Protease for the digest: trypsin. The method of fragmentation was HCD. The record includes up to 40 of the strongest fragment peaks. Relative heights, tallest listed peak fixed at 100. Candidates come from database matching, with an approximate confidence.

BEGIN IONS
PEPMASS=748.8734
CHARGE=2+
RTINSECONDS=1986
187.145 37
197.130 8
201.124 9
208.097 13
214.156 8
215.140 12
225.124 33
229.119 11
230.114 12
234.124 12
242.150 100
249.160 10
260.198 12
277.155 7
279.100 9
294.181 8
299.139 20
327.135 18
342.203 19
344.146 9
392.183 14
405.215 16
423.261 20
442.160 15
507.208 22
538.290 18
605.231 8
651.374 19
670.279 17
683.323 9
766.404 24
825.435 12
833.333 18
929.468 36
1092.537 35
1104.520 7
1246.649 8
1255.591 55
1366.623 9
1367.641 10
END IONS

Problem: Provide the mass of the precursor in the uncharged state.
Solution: 1495.732 Da, the result of (m/z minus 1.00728) times 2.

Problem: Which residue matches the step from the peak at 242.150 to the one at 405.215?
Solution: For a gap of 163.065, the match is tyrosine (Y), with residue mass 163.063.

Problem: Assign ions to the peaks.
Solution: 260.198 -> y2, 423.261 -> y3, 538.290 -> y4, 651.374 -> y5, 766.404 -> y6, 929.468 -> y7, 1092.537 -> y8, 1255.591 -> y9, 242.150 -> b2, 405.215 -> b3, 1366.623 -> y10-NH3, 683.323 -> y10-H2O(2+), 225.124 -> b2-NH3, 214.156 -> a2, 201.124 -> internal DL-CO, 229.119 -> internal DL, 249.160 -> internal YI-CO, 277.155 -> internal YI, 279.100 -> internal YD, 299.139 -> internal YY-CO, 327.135 -> internal YY, 344.146 -> internal DLD, 392.183 -> internal YDL, 442.160 -> internal YYD, 507.208 -> internal YDLD, 605.231 -> internal YYYD

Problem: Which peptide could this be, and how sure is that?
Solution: LQYYYDLDYIK (high, 99%)

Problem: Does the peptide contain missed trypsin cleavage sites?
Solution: There are none.

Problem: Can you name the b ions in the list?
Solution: b2 and b3.

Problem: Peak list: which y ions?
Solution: y2, y3, y4, y5, y6, y7, y8 and y9.